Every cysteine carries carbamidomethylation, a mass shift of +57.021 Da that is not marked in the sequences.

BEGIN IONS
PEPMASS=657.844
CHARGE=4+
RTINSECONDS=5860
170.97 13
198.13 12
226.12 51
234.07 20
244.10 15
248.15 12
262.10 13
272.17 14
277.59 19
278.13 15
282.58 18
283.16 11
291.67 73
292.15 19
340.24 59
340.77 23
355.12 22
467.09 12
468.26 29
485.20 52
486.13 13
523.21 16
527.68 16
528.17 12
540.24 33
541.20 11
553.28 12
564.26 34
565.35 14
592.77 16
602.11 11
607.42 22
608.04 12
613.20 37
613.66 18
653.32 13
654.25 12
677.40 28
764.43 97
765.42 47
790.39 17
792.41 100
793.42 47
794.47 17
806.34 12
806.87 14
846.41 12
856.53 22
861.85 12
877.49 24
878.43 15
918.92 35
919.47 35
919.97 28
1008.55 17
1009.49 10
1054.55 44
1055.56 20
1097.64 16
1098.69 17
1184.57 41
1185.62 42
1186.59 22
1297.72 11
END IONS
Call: SGRPSPPIPQENAISGYSLLTCRK 99%
Formula: C113H186N34O36S | Matched intensity: 50% | Organism: Mus musculus | Observed mass: 2627.347 Da
Assignments:
  282.58 y4^2 or b6-18^2
  291.67 b6^2
  340.24 b7^2
  468.26 b5-17
  485.20 b5
  486.13 b5+i
  564.26 y4
  565.35 y4+i
  592.77 y10^2
  613.20 y16^3
  653.32 p-18^4
  677.40 y5
  764.43 a8
  790.39 y6
  792.41 b8
  793.42 b8+i
  806.87 y14^2
  877.49 y7
  878.43 y7+i
  918.92 y16^2
  1097.64 y9
  1184.57 y10
  1297.72 y11

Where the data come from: The biological source of the sample is Mus musculus. Enzymatic digestion was performed using trypsin. Low-resolution MS/MS; allow 0.5 m/z on fragment masses.